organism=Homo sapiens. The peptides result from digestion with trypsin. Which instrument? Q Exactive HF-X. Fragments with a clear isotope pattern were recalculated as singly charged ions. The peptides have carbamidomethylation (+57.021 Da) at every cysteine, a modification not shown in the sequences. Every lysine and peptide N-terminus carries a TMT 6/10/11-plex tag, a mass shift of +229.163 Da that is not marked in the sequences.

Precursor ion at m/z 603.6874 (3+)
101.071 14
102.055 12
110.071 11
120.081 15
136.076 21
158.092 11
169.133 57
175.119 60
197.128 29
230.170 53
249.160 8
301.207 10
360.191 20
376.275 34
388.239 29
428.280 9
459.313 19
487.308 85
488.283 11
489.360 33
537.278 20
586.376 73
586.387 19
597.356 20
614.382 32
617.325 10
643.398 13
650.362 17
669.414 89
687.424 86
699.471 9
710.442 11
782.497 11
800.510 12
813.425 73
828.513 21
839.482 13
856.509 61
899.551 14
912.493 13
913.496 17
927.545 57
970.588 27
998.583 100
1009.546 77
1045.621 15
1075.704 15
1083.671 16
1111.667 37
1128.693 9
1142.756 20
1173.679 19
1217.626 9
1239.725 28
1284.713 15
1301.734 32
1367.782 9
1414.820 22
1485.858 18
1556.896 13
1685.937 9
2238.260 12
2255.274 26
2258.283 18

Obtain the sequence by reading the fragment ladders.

The precursor ion (m/z 603.6874, charge 3+) has a neutral mass of 1808.040 Da.

Stepping through the y ions from the C-terminus, beginning from water plus a proton (19.018):
y1 175.119: +156.101 = R
y? 537.278: +362.159 = an unassigned stretch
y? 650.362: +113.084 = L/I
y? 813.425: +163.063 = Y
y? 912.493: +99.068 = V
y? 1009.546: +97.053 = P
Spacing between the final y ion and MH+: 799.50 = an unassigned stretch

b-ion series, N-terminus onward, starting at 1.007 (a proton):
b1 301.207: +300.200 = A with the terminal +229.16
b2 388.239: +87.032 = S
b3 487.308: +99.069 = V
b4 586.376: +99.068 = V
b5 687.424: +101.048 = T
b6 800.510: +113.086 = L/I

These steps get as far as ASVVTLPVYL[gap 362.159]R, leaving the gaps open. Each L may be isoleucine.

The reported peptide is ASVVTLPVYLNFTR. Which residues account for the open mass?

- NFT: calculated 362.159, observed 362.159
Whole peptide: calculated 1808.040 Da, measured 1808.040.

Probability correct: 99%
Fragment assignments: 120.081 (Imm-F); 136.076 (Imm-Y); 158.092 (y1-NH3); 169.133 (int(PV-CO)); 175.119 (y1); 197.128 (int(PV)); 230.170 (tag ion); 301.207 (b1); 360.191 (int(PVY)); 388.239 (b2); 459.313 (a3); 487.308 (b3); 537.278 (y4); 586.376 (b4); 650.362 (y5); 669.414 (b5-H2O); 687.424 (b5); 782.497 (b6-H2O); 800.510 (b6); 813.425 (y6); 912.493 (y7); 1009.546 (y8)